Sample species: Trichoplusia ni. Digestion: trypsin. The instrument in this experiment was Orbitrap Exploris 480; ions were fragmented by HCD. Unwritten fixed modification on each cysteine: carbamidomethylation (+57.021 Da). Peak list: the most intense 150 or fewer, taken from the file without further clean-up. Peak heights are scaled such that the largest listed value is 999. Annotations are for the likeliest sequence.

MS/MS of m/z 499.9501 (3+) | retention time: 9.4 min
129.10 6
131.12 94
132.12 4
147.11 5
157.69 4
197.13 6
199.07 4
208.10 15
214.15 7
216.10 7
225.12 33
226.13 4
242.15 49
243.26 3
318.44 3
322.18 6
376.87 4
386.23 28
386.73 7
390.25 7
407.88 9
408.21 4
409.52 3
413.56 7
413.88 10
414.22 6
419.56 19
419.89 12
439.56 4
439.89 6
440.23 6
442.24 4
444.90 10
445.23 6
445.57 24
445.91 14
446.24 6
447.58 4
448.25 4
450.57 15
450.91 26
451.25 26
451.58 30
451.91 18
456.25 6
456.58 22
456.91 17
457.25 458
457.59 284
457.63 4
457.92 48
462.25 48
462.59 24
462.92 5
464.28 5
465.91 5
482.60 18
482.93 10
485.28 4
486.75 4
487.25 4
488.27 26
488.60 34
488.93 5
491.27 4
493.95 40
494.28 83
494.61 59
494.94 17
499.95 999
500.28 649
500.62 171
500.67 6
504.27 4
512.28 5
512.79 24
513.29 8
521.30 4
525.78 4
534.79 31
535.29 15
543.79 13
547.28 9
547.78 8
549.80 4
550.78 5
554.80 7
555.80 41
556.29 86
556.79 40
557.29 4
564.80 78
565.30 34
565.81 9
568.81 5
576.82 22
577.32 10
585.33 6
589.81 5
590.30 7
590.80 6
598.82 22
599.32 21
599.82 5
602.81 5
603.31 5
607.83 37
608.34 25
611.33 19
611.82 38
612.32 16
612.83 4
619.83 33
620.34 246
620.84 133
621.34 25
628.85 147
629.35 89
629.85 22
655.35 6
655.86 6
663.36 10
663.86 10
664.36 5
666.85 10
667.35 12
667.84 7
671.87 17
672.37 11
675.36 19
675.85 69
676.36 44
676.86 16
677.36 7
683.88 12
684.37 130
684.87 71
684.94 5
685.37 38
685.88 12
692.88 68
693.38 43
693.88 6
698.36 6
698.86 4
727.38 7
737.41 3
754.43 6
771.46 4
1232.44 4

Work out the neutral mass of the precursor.
Evaluating 3 × (m/z − 1.00728) gives 1496.828 Da.

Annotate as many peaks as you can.
147.11  y(1) +K
390.25  y(3) +SR
771.46  y(6) +PQR
386.23  y(6)²⁺
464.28  y(7)²⁺ +R
585.33  y(9)²⁺ +QN
628.85  y(10)²⁺ +S
692.88  y(11)²⁺ +Q
462.25  y(11)³⁺
242.15  b(2) +LQ
727.38  b(6)
554.80  b(9)²⁺ +PQR
129.10  y(1)-H2O
754.43  y(6)-NH3
512.79  y(8)-NH3²⁺
576.82  y(9)-NH3²⁺
620.34  y(10)-NH3²⁺
683.88  y(11)-H2O²⁺
684.37  y(11)-NH3²⁺
225.12  b(2)-NH3
214.15  a(2)
493.95  prec-H2O³⁺
494.28  prec-NH3³⁺
499.95  prec³⁺
226.13  b(2)-NH3 iso1
386.73  y(6)²⁺ iso1
462.59  y(11)³⁺ iso1
462.92  y(11)³⁺ iso2
494.61  prec-NH3³⁺ iso1
494.94  prec-NH3³⁺ iso2
500.28  prec³⁺ iso1
500.62  prec³⁺ iso2
513.29  y(8)-NH3²⁺ iso1
577.32  y(9)-NH3²⁺ iso1
620.84  y(10)-NH3²⁺ iso1
621.34  y(10)-NH3²⁺ iso2
629.35  y(10)²⁺ iso1
629.85  y(10)²⁺ iso2
684.87  y(11)-NH3²⁺ iso1
685.37  y(11)-NH3²⁺ iso2
685.88  y(11)-NH3²⁺ iso3
693.38  y(11)²⁺ iso1
693.88  y(11)²⁺ iso2

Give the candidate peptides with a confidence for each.
LQSQNRPQRSRK - confident, 99%